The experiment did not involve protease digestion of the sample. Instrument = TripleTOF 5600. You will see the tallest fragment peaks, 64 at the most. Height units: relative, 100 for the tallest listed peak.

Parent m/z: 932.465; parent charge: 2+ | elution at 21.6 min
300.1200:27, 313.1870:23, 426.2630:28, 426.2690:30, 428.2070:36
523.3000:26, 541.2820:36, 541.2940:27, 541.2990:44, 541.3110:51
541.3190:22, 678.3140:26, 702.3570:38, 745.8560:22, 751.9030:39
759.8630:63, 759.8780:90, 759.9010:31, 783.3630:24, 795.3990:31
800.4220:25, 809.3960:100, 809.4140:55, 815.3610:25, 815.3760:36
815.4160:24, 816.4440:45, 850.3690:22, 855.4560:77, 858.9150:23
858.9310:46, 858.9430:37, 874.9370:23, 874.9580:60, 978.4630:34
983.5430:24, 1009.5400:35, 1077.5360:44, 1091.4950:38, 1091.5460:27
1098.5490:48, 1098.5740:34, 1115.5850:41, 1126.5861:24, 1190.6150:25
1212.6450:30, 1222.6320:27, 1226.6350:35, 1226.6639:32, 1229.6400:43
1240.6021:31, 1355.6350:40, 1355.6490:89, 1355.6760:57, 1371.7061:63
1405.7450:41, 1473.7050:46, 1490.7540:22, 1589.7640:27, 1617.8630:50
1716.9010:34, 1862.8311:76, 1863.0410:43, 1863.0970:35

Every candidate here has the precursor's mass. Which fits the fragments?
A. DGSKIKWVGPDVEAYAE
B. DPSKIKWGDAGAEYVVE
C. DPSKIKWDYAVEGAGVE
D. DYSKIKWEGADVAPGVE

B; DPSKIKWGDAGAEYVVE.

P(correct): 99%
Peak identities:
874.94: y16^2+
300.12: b3
428.21: b4
541.30: b5
855.46: b7
1098.55: b10
1226.64: b12
1355.65: b13
678.31: b13^2+
759.86: b14^2+
809.40: b15^2+
1716.90: b16
858.93: b16^2+
523.30: b5-H2O
1009.54: b9-H2O
541.28: b10-NH3^2+
800.42: b15-H2O^2+
313.19: internal PSK
426.27: internal PSKI